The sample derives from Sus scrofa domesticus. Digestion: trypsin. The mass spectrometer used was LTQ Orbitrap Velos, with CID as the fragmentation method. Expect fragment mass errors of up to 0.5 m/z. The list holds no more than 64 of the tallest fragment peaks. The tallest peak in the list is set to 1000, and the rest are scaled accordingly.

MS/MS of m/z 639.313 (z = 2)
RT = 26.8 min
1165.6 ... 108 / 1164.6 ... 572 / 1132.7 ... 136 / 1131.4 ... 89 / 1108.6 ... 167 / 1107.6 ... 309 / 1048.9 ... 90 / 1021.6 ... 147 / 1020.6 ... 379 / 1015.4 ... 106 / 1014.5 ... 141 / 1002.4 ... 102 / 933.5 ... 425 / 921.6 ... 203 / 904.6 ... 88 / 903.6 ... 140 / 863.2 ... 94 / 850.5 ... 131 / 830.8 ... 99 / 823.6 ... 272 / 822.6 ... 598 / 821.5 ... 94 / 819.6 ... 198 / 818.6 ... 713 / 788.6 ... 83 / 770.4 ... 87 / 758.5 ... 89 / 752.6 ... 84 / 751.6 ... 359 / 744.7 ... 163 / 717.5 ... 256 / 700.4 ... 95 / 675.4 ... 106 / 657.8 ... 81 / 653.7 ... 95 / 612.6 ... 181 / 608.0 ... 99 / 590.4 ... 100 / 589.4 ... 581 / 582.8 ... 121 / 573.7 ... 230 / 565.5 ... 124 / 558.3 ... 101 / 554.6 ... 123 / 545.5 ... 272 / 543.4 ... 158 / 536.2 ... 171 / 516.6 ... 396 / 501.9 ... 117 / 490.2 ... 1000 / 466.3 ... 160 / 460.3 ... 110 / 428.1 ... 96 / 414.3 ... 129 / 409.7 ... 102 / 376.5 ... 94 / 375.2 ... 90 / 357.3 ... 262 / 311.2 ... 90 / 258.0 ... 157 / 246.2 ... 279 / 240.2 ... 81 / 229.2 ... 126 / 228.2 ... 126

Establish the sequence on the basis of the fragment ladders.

Precursor neutral mass is 1276.611 Da (m/z 639.313, charge state 2+).

y series, read from the C-terminus, starting from water plus a proton (19.018):
y2 246.2: +227.2 = tentatively A + R, or K/Q + V, or L/I + N, order unknown
y3 375.2: +129.0 = E
y4 490.2: +115.0 = D
y5 589.4: +99.2 = V
y6 717.5: +128.1 = K/Q
y7 818.6: +101.1 = T
y8 933.5: +114.9 = D
y9 1020.6: +87.1 = S
y10 1107.6: +87.0 = S
y11 1164.6: +57.0 = G
Final y -> MH+: 113.0 = L/I

Sequence with mass gaps: LGSSDT(K/Q)VDE[gap 227.2]. L = Leu or Ile.

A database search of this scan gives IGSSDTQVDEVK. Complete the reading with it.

VK accounts for the 227.2 gap (calc. 227.163).
Its calculated mass is 1276.615 Da, and the precursor gives 1276.611.

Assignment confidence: 0.99
Labelled peaks: 246.2 is y2, 375.2 is y3, 490.2 is y4, 589.4 is y5, 717.5 is y6, 818.6 is y7, 409.7 is y7 2+, 933.5 is y8, 1020.6 is y9, 1107.6 is y10, 1164.6 is y11, 582.8 is y11 2+, 460.3 is b5, 228.2 is y2-H2O, 229.2 is y2-NH3, 357.3 is y3-H2O, 700.4 is y6-NH3, 240.2 is b3-H2O, 770.4 is b8-H2O, 1014.5 is b10-H2O, 590.4 is y5 isotope, 819.6 is y7 isotope, 1021.6 is y9 isotope, 1108.6 is y10 isotope, 1165.6 is y11 isotope